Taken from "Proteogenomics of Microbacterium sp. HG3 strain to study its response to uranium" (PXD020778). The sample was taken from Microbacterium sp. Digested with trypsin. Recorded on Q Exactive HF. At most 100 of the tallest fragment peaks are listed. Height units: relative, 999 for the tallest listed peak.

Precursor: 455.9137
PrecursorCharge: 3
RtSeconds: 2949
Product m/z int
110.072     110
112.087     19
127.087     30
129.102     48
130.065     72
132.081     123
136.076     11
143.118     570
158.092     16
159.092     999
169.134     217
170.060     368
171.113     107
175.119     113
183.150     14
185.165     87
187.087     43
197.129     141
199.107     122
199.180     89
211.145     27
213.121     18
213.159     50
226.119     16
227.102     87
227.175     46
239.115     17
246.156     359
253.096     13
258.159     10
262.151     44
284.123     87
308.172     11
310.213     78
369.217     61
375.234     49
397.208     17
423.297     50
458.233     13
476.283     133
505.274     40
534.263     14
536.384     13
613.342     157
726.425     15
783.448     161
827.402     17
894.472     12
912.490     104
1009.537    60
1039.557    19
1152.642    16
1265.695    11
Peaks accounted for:
- y_1 +R, 175.119
- y_2 +S, 262.151
- y_3 +L, 375.234
- y_4 +T, 476.283
- y_5 +H, 613.342
- y_6 +L, 726.425
- y_7 +G, 783.448
- y_8 +E, 912.490
- y_9 +P, 1009.537
- y_9^2, 505.274
- b_2 +AV, 171.113
- y_1-17, 158.092
- y_8-18, 894.472
- a_2, 143.118
- int(PE-28), 199.107
- int(PE), 227.102
- int(HT), 239.115
- int(PEG), 284.123
- int(GLH), 308.172
- int(PEGL), 397.208
- int(PEGLH), 534.263
- Imm-H, 110.072
- Imm-R-17, 112.087
- Imm-W, 159.092
Assignment: AVWPEGLHTLSR (prob. 99%)
Mods: none; Precursor error: -0.6 ppm; Share of listed intensity explained: 60%; Backbone bonds with an ion: 10 of 11; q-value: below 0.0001; Measured neutral mass: 1364.719 Da